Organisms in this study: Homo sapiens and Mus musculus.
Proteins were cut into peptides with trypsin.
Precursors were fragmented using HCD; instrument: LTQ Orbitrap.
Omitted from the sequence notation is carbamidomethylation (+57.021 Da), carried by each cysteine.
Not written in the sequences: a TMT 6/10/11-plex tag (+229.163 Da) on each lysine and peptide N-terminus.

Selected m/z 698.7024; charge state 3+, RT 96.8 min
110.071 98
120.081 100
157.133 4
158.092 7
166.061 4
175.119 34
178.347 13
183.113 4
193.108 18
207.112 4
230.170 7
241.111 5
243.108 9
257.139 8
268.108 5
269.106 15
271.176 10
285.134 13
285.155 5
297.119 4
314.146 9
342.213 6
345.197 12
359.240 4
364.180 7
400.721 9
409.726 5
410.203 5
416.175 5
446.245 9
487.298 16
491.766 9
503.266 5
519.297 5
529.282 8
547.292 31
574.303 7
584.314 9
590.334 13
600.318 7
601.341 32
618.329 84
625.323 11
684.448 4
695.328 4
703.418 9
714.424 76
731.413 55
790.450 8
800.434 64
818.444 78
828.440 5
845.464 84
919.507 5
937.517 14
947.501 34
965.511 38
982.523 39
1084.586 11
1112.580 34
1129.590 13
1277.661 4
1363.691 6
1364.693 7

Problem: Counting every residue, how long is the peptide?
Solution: Number of residues: 17.

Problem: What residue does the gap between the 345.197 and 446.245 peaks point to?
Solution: A difference of 101.048 is observed; it matches threonine (T), residue mass 101.048.

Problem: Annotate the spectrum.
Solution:
175.119: y1 +R
359.240: y3 +AL
487.298: y5 +GA
601.341: y6 +N
714.424: y7 +L
845.464: y8 +M
982.523: y9 +H
491.766: y9(2+)
1129.590: y10 +F
1363.691: y12 +SF
345.197: b1 +D
446.245: b2 +T
547.292: b3 +T
618.329: b4 +A
731.413: b5 +L
818.444: b6 +S
965.511: b7 +F
1112.580: b8 +F
625.323: b9(2+) +H
158.092: y1-17
271.176: y2-17
342.213: y3-17
584.314: y6-17
828.440: y8-17
529.282: b3-18
600.318: b4-18
800.434: b6-18
947.501: b7-18
519.297: a3
590.334: a4
703.418: a5
790.450: a6
937.517: a7
1084.586: a8
241.111: internal HM-28
243.108: internal NGA
257.139: internal FH-28
269.106: internal HM
285.134: internal FH
285.155: internal LNG
314.146: internal NGAA
416.175: internal FHM
110.071: imm H
120.081: imm F
230.170: whole tag
1364.693: y12 iso1

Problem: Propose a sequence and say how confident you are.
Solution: DTTALSFFHMLNGAALR (prob. 99%)